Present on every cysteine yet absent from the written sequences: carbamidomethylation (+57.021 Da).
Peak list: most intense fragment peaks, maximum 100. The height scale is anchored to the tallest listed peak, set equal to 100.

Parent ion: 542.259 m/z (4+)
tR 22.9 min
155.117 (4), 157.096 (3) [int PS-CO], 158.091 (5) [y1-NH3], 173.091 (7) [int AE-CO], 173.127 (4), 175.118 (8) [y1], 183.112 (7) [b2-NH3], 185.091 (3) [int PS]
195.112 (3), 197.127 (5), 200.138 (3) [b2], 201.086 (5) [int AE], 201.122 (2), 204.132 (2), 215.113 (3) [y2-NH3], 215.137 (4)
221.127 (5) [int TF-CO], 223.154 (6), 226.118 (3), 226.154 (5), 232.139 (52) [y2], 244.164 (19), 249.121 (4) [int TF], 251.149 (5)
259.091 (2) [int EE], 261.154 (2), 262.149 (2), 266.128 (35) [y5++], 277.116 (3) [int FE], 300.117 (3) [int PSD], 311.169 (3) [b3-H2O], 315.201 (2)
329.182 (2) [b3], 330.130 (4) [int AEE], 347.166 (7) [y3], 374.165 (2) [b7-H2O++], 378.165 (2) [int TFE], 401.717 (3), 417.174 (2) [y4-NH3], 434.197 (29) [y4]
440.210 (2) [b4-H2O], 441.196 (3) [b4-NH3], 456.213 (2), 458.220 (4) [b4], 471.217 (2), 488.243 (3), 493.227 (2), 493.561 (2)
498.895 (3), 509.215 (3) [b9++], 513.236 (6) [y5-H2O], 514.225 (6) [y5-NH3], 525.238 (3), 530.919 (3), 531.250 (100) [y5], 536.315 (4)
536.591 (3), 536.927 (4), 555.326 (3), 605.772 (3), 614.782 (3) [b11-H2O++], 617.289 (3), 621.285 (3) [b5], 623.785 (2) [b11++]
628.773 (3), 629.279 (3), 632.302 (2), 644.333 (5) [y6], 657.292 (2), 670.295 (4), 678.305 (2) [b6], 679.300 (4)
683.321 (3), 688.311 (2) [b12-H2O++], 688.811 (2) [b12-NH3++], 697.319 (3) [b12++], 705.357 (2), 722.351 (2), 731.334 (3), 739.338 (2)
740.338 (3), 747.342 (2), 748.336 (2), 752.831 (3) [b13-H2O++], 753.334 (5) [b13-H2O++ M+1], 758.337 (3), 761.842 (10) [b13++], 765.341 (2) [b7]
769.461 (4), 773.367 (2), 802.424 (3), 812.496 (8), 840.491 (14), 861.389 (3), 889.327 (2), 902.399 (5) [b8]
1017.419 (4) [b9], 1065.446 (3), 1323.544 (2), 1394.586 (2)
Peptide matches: {"KAEEYGSHDKTFEIPSDGR": 0.99}
Modified residues: none
Chemical formula: C93H140N26O34
Theoretical neutral mass: 2165.0025 Da
Share of listed intensity explained: 66%
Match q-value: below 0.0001
Precursor neutral mass: 2165.007 Da
Order not fixed by the main ion series: K1-A2, K10-T11

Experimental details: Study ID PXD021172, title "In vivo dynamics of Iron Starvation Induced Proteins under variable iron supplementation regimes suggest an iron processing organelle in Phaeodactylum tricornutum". This sample is of Phaeodactylum tricornutum origin. The sample: material: cells. The peptides result from digestion with trypsin. Measurements were performed with Q Exactive Plus as the instrument.